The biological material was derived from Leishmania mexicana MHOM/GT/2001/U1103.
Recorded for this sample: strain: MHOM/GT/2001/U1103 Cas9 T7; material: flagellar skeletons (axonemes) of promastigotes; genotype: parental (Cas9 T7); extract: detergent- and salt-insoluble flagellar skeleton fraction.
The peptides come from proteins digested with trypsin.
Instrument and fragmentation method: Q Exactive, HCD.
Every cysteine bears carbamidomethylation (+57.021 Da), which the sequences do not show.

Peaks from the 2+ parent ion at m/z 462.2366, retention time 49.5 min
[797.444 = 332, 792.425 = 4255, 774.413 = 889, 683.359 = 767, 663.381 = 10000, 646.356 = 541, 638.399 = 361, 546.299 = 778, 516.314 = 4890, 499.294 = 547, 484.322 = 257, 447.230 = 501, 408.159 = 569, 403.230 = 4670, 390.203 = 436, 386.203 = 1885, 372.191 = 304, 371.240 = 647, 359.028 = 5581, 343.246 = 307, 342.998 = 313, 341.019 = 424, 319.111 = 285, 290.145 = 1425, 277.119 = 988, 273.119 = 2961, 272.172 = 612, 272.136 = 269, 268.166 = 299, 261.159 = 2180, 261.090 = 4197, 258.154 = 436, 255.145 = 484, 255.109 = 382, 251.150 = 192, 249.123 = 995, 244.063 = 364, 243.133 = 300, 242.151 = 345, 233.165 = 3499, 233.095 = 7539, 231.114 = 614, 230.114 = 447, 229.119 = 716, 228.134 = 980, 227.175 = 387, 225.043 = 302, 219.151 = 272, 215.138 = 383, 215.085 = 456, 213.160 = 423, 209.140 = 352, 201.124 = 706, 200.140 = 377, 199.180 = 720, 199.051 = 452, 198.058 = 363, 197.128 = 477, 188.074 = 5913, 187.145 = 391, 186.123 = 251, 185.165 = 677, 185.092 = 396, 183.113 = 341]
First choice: MEFIIDR
ID confidence: very high
Other contenders: none
Molecular formula: C41H66N10O12S
Calculated mass: 922.4582 Da
Intensity explained: 66%
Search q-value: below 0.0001
Neutral mass: 922.459 Da
Marked peaks: 199.18 = internal II-CO | 201.12 = internal ID-CO | 227.18 = internal II | 229.12 = internal ID | 233.10 = a2 | 233.17 = internal FI-CO | 249.12 = internal EF-CO | 261.09 = b2 | 261.16 = internal FI | 272.14 = y2-H2O | 273.12 = y2-NH3 | 277.12 = internal EF | 290.15 = y2 | 372.19 = internal EFI-H2O | 386.20 = y3-NH3 | 390.20 = internal EFI | 403.23 = y3 | 408.16 = b3 | 516.31 = y4 | 646.36 = y5-NH3 | 663.38 = y5 | 774.41 = y6-H2O | 792.43 = y6